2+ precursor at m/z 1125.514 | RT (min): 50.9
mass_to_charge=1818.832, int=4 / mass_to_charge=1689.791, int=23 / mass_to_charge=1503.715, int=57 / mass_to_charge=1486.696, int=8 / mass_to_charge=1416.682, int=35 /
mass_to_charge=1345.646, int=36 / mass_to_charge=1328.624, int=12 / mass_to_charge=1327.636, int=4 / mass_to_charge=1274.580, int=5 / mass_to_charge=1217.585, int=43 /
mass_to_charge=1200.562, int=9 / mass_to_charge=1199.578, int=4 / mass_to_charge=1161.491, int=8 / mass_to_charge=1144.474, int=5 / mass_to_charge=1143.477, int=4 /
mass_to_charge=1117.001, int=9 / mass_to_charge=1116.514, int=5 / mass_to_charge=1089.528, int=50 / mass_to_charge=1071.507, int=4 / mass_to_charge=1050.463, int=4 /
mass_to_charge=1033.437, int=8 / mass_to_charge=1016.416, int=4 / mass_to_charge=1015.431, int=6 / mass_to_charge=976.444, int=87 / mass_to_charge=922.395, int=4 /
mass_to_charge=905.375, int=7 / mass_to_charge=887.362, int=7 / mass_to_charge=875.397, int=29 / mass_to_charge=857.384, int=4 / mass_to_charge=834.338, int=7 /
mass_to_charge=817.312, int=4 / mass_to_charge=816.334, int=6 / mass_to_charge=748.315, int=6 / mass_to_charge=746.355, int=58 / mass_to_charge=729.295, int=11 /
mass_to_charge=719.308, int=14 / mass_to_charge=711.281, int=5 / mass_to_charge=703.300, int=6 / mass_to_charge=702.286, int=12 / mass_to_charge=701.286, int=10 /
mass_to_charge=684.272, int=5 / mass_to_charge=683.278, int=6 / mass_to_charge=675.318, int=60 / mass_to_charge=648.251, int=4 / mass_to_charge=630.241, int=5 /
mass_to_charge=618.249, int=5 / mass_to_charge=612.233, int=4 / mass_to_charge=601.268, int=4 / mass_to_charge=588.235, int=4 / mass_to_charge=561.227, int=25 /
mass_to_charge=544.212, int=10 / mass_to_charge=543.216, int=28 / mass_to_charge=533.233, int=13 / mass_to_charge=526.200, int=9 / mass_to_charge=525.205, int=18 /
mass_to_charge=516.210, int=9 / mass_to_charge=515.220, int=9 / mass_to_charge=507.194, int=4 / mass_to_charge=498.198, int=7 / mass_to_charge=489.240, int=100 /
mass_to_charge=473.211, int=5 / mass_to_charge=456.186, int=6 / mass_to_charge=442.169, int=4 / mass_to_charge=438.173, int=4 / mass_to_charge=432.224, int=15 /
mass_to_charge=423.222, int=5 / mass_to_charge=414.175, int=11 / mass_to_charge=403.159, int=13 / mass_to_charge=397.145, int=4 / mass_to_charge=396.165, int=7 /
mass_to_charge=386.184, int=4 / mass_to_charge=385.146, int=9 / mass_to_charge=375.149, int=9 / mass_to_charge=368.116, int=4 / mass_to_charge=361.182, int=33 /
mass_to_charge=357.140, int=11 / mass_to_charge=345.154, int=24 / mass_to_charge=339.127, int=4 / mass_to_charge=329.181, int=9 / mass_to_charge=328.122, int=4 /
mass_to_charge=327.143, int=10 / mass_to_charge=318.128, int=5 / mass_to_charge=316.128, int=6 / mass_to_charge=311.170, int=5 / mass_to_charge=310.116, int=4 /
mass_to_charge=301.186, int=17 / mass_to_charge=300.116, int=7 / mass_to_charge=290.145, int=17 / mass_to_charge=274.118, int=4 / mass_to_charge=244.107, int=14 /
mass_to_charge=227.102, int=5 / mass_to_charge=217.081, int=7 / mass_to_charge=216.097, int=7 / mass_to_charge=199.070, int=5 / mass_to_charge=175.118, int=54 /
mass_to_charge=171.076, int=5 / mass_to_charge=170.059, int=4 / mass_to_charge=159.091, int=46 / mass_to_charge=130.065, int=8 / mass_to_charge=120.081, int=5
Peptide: WGTSEWSAQQITEAWGAADR
Confidence: confident, 99%
Calculated mass: 2249.0138 Da
Explained intensity: 77%
Species: Arabidopsis thaliana
Specificity: one end was not made by the enzyme
Residues whose order the peaks leave open: W1-G2, S4-E5, G16-A17
Explained peaks: 159.091 -> Imm-W; 175.118 -> y1; 199.070 -> internal-SE-H2O; 217.081 -> internal-SE; 244.107 -> b2; 274.118 -> internal-WS; 290.145 -> y2; 300.116 -> internal-TSE-H2O; 316.128 -> internal-EW; 318.128 -> internal-TSE; 327.143 -> b3-H2O; 345.154 -> b3; 361.182 -> y3; 375.149 -> internal-GTSE; 385.146 -> internal-SEW-H2O; 403.159 -> internal-SEW; 414.175 -> b4-H2O; 473.211 -> internal-WSAQ; 489.240 -> y5; 533.233 -> a5; 543.216 -> b5-H2O; 561.227 -> b5; 675.318 -> y6; 729.295 -> b6-H2O; 746.355 -> y7; 816.334 -> b7-H2O; 834.338 -> b7; 857.384 -> y8-H2O; 875.397 -> y8; 887.362 -> b8-H2O; 905.375 -> b8; 976.444 -> y9; 1015.431 -> b9-H2O; 1016.416 -> b9-NH3; 1033.437 -> b9; 1089.528 -> y10; 1116.514 -> p-H2O 2+; 1117.001 -> p-NH3 2+; 1143.477 -> b10-H2O; 1144.474 -> b10-NH3; 1161.491 -> b10; 1199.578 -> y11-H2O; 1200.562 -> y11-NH3; 1217.585 -> y11; 1274.580 -> b11; 1327.636 -> y12-H2O; 1328.624 -> y12-NH3; 1345.646 -> y12; 1416.682 -> y13; 1486.696 -> y14-NH3; 1503.715 -> y14; 1689.791 -> y15

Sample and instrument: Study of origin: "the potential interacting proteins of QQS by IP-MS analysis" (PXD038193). Species of origin: Arabidopsis thaliana. The sample: material: anthers; time: flower stage 12-15; genotype: QQS overexpression (35S:QQS-Flag); extract: anti-FLAG immunoprecipitation. Protein digestion was performed with trypsin. Instrument: LTQ (fragmentation by HCD).